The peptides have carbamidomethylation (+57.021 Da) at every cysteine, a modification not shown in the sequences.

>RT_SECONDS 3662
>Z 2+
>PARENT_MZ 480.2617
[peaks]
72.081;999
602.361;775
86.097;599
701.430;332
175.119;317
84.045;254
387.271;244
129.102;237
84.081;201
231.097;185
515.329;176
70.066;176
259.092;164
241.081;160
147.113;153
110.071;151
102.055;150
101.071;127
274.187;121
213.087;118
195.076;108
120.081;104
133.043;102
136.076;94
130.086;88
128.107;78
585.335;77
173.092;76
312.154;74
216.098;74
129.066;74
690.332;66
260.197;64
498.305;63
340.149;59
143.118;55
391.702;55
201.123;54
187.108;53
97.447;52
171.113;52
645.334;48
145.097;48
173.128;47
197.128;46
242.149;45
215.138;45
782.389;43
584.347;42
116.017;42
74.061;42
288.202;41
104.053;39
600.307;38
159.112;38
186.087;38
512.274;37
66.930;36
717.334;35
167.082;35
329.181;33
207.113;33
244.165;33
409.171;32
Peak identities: 175.12 = y1 +R, 274.19 = y2 +V, 387.27 = y3 +L, 515.33 = y4 +Q, 602.36 = y5 +S, 701.43 = y6 +V, 259.09 = b2 +EE, 498.31 = y4-NH3, 584.35 = y5-H2O, 585.34 = y5-NH3, 241.08 = b2-H2O, 340.15 = b3-H2O, 102.06 = a1, 231.10 = a2, 159.11 = VS-CO internal, 187.11 = VS internal, 216.10 = SQ internal, 242.15 = QL internal, 329.18 = SQL internal, 72.08 = V immonium, 84.05 = E-H2O immonium, 86.10 = L/I immonium, 101.07 = Q immonium
Peptide call: EEVSQLVR
Chance of being right: 0.99
Mods: none
Formula: C40H70N12O15
Explained intensity: 63%
Backbone bonds with an ion: 6 of 7
Source protein: Tripartite motif-containing protein 46 (Trim46, Q7TNM2)
Protein positions: 311-318
Organism: Mus musculus
Precursor neutral mass: 958.509 Da

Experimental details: The biological source of the sample is Mus musculus. Sample details: material: whole brain lysate immunoprecipitate; treatment: anti-Gαo IP, GTPγS; dose: 100 µM nucleotide; extract: gel plug in-gel tryptic digest. The enzyme used for digestion was trypsin. Recorded with HCD fragmentation (instrument: Q Exactive Plus).